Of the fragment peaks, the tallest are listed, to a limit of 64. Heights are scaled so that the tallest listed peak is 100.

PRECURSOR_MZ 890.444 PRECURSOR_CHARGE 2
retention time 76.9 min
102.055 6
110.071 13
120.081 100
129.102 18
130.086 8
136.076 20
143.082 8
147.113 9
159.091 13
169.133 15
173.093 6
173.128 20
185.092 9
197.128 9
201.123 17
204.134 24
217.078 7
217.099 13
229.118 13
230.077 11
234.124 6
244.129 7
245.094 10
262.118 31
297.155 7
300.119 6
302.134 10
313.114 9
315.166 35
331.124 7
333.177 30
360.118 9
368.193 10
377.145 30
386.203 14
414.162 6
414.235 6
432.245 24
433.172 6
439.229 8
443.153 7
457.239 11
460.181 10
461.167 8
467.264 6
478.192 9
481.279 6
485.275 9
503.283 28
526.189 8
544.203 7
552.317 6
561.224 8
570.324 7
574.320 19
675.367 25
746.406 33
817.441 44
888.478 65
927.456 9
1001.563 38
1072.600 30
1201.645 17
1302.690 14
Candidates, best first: {"FNDTTEALAAATAAVEGK": "99%"}
PTMs: none
Elemental formula: C76H122N20O29
Monoisotopic mass: 1778.8687 Da
Explained intensity: 77%
Bond coverage: 16 of 17
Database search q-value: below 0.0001
Precursor neutral mass: 1778.873 Da
Ion assignments: {"102.06": "imm E", "120.08": "imm F", "129.10": "y1-H2O", "130.09": "y1-NH3", "143.08": "internal AA", "147.11": "y1", "173.09": "internal AT", "201.12": "internal VE-CO", "204.13": "y2", "229.12": "internal VE", "230.08": "internal ND", "234.12": "a2", "244.13": "internal AAT", "245.09": "b2-NH3", "262.12": "b2", "302.13": "internal TEA", "313.11": "internal NDT-H2O", "315.17": "y3-H2O", "331.12": "internal NDT", "333.18": "y3", "360.12": "b3-NH3", "377.15": "b3", "414.24": "y4-H2O", "432.25": "y4", "460.18": "b4-H2O", "461.17": "b4-NH3", "478.19": "b4", "485.28": "y5-H2O", "503.28": "y5", "561.22": "b5-H2O", "574.32": "y6", "675.37": "y7", "746.41": "y8", "817.44": "y9", "888.48": "y10", "1001.56": "y11", "1072.60": "y12", "1201.65": "y13", "1302.69": "y14"}

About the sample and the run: Material from Drosophila melanogaster was analysed. Digestion was done with trypsin. Instrument and fragmentation method: Q Exactive, HCD.